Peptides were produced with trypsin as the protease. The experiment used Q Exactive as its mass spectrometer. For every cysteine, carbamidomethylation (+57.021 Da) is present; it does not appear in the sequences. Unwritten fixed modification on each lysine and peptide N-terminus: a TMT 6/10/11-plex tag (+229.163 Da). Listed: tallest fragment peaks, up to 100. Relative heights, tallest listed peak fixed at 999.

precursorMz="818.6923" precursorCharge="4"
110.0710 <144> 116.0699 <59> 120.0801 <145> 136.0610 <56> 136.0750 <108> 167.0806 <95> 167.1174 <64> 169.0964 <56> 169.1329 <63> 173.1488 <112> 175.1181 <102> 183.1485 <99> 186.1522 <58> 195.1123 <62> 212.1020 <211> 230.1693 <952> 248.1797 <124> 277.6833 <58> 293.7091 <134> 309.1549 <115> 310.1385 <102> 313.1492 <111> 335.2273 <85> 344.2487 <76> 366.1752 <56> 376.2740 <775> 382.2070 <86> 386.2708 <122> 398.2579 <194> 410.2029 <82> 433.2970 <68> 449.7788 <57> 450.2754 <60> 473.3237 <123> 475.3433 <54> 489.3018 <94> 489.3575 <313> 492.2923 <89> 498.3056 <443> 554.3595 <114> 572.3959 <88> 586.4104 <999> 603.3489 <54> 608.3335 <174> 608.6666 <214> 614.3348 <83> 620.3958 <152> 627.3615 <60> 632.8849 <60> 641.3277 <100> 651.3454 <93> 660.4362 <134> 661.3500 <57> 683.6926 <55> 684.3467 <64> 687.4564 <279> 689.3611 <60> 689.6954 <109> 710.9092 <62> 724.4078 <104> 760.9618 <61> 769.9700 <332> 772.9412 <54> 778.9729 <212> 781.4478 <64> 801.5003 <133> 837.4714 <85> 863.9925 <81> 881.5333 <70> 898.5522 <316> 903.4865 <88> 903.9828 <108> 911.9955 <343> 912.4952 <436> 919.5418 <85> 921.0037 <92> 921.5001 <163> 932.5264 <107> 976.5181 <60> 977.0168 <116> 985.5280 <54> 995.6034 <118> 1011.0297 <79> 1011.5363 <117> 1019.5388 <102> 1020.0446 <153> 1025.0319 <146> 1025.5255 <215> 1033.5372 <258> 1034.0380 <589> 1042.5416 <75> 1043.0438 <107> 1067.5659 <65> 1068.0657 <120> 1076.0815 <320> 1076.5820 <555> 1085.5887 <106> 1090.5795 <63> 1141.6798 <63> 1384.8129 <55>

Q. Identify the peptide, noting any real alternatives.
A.
#1 RVS(+79.97)FGGHLRPELFDENLPPNTPLK, probability 0.99

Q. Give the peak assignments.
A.
mz,ion
110.0710,imm. H
120.0801,imm. F
230.1693,whole tag
277.6833,b3-H3PO4^2
293.7091,y3^2
309.1549,internal PPN
313.1492,internal PNT
335.2273,y4-H2O^2
376.2740,y1
386.2708,b1
410.2029,internal PPNT
449.7788,y6^2
489.3018,y7-H2O^2
489.3575,y2
498.3056,y7^2
554.3595,b3-H3PO4
586.4104,y3
651.3454,b9-H2O^2
687.4564,y4
724.4078,b11-H3PO4^2
801.5003,y5
881.5333,y6-NH3
898.5522,y6
911.9955,b14-H3PO4^2
912.4952,b14-H3PO4^2 iso1
976.5181,b15-H3PO4^2
977.0168,b15-H3PO4^2 iso1
995.6034,y7
1033.5372,b16-H3PO4^2
1034.0380,b16-H3PO4^2 iso1